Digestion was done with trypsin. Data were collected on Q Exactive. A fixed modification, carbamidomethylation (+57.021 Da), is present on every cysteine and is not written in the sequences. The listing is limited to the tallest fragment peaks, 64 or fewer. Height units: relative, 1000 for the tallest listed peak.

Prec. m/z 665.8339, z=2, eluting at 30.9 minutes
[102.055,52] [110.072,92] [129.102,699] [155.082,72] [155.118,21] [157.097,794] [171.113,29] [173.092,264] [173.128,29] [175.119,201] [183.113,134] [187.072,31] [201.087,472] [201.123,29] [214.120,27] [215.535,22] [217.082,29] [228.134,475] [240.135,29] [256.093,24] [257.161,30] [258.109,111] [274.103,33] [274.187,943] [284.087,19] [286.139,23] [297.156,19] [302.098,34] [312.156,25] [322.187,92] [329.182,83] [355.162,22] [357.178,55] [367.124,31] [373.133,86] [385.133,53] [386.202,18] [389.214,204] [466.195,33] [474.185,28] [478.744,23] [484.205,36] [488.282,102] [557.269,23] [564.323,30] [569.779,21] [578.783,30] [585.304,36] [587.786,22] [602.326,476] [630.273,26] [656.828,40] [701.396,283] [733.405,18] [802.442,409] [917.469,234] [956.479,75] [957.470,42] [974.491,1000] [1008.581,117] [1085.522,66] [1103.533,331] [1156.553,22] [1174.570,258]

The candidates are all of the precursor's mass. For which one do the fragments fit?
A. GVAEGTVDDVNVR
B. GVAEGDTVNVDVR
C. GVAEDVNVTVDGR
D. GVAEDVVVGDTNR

B, i.e. GVAEGDTVNVDVR. In terms of matched b and y ions, the counts are 12 for A, 17 for B, 9 for C and 9 for D.

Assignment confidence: almost certain, 99%
Fragment ions: 974.491 y9, 274.187 y2, 157.097 b2, 129.102 a2, 602.326 y5, 228.134 b3, 201.087 int AE, 802.442 y7, 1103.533 y10, 701.396 y6, 173.092 int AE-CO, 1174.570 y11, 917.469 y8, 389.214 y3, 175.119 y1, 183.113 int TV-H2O, 258.109 int AEG, 488.282 y4, 373.133 int AEGD, 329.182 a4, 956.479 y9-H2O, 1085.522 y10-H2O, 357.178 b4, 102.055 immonium E, 957.470 y9-NH3, 656.828 prec-H2O++, 585.304 y5-NH3, 302.098 int EGD, 274.103 int GDT, 187.072 int EG, 578.783 y11-H2O++, 257.161 y2-NH3, 217.082 int DT, 201.123 int TV, 171.113 int VA, 173.128 int TV-CO, 214.120 int VN, 630.273 b7, 256.093 int GDT-H2O, 478.744 y9-H2O++, 1156.553 b12, 587.786 y11++, 284.087 int EGD-H2O